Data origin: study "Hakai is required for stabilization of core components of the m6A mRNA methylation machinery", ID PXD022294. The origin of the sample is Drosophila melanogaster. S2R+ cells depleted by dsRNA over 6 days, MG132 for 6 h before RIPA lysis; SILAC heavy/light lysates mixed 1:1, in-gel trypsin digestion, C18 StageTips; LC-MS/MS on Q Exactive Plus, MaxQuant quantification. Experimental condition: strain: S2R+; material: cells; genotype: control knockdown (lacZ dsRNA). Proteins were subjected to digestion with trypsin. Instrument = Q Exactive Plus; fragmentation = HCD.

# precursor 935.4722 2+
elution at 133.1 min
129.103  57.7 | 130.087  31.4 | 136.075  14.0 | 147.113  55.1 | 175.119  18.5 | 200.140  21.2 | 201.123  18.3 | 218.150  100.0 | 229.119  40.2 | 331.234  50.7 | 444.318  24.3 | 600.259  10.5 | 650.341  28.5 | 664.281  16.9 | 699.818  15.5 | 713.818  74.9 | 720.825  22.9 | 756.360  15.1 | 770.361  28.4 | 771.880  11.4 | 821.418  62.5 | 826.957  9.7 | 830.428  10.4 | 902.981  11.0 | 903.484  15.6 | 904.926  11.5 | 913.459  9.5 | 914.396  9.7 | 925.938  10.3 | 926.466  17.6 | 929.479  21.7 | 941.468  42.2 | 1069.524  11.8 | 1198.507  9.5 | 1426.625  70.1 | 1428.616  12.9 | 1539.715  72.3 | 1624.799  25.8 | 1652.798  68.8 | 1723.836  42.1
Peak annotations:
147.11,y1
218.15,y2
331.23,y3
444.32,y4
929.48,y7
650.34,y10(2+)
771.88,y13(2+)
821.42,y14(2+)
229.12,b2
941.47,b9
1069.52,b10
1426.63,b12
713.82,b12(2+)
1539.72,b13
770.36,b13(2+)
1652.80,b14
1723.84,b15
129.10,y1-18
130.09,y1-17
200.14,y2-18
1624.80,y14-17
201.12,a2
926.47,prec-18(2+)
Proposed peptides: {"VEVGADRVDQC[Nethylmaleimide]ELLAK": "99%"}
Chemical formula: C79H132N22O28S
Protein: Karst, isoform E (kst, A8JNJ6)
Location: 1919-1934
Protein's organism: Drosophila melanogaster
Residues whose order the peaks leave open: V1-E2, G4-D6, R7-D9, C11-E12